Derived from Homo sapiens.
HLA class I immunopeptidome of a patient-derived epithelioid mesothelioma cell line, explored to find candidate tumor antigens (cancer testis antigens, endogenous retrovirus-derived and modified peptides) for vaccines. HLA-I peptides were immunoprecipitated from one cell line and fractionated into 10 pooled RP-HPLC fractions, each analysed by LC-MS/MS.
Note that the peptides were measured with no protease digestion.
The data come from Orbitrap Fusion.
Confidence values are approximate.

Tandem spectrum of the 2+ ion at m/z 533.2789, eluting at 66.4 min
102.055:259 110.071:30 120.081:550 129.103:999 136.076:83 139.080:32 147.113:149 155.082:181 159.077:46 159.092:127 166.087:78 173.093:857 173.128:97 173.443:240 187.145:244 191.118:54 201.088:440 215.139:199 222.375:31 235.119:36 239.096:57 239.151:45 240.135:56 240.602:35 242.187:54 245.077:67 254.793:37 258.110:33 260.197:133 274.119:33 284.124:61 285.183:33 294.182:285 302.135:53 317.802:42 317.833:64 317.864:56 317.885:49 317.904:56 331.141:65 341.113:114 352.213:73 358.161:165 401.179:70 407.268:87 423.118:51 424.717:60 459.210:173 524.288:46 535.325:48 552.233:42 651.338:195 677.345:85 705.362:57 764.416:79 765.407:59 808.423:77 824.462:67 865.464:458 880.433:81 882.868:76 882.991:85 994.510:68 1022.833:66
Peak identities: 166.087 -> y1, 294.182 -> y2, 407.268 -> y3, 651.338 -> y5, 764.416 -> y6, 865.464 -> y7, 994.510 -> y8, 201.088 -> b2, 302.135 -> b3, 284.124 -> b3-H2O, 173.093 -> a2, 358.161 -> internal LED, 459.210 -> internal TLED, 102.055 -> immonium E, 120.081 -> immonium F
Rank 1: AETLEDLKF [99%]
Mods: none | Elemental formula: C48H76N10O17 | Error: +4.0 ppm | Share of listed intensity explained: 45% | Backbone bonds with an ion: 7 of 8 | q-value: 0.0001